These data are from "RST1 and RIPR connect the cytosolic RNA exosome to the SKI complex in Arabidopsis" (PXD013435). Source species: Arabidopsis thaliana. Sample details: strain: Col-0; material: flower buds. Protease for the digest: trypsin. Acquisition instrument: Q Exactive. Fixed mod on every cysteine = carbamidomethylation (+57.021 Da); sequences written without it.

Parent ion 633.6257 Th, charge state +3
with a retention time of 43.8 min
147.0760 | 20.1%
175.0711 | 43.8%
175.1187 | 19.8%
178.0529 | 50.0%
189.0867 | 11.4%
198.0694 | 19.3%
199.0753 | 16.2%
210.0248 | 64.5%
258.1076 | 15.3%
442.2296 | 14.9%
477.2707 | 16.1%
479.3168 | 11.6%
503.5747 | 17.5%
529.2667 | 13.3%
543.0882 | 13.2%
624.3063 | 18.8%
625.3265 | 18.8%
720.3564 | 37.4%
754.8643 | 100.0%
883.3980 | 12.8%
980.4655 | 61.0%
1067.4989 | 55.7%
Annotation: 477.2707 = y(5); 720.3564 = y(7); 980.4655 = y(9); 1067.4989 = y(10); 754.8643 = y(14)^2; 175.0711 = b(2); 258.1076 = b(3)-H2O; 147.0760 = a(2); 189.0867 = internal-ST; 442.2296 = internal-PSEK
Best hit: SSTDPSEKSPYNESGSVK
Estimated confidence: highly likely
Formula: C78H123N21O34
Monoisotopic mass: 1897.8541 Da
Intensity explained: 58%
Backbone bonds with an ion: 6 of 17
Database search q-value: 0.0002